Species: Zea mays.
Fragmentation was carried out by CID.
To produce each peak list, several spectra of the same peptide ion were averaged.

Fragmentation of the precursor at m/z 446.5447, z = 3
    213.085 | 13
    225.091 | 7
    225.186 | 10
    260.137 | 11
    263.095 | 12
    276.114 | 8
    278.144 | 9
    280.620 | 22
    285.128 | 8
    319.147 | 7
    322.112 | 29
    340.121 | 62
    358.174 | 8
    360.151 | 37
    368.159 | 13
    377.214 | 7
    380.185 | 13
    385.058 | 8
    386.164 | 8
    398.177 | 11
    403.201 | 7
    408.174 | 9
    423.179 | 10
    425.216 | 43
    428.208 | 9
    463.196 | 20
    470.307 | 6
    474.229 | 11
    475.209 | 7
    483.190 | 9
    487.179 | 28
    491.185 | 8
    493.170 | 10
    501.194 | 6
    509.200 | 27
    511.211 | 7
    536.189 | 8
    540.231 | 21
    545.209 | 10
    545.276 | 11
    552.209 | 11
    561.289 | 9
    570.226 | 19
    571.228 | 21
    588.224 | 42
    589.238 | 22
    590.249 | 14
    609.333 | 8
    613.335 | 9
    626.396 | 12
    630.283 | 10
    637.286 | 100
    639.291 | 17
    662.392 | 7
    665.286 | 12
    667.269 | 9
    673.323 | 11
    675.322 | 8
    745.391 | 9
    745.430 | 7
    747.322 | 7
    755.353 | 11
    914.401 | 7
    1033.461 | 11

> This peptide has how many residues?
A total of 11 residues.

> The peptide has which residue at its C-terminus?
Lysine, K.

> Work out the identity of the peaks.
{"y2": 278.144, "y3": 425.216, "y4": 540.231, "y5": 637.286, "y5++": 319.147, "b3": 340.121, "b4": 487.179, "b5": 588.224, "y2-H2O": 260.137, "y3-NH3": 408.174, "b3-H2O": 322.112, "b5-H2O": 570.226, "int. PDF": 360.151, "int. PDFM": 491.185, "b5 M+1": 589.238, "b5 M+2": 590.249}

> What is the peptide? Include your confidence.
DSHFTLPDFMK
Estimated confidence: 99%
Close rivals: n/a

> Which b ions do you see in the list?
b3, b4 and b5.

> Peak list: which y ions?
y2, y3, y4 and y5.

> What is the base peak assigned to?
Peak m/z 637.286 -> y5: the last 5 residues (PDFMK), charge 1+.

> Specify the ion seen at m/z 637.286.
Ion y5 is the peak at m/z 637.286: the last 5 residues (PDFMK), charge 1+.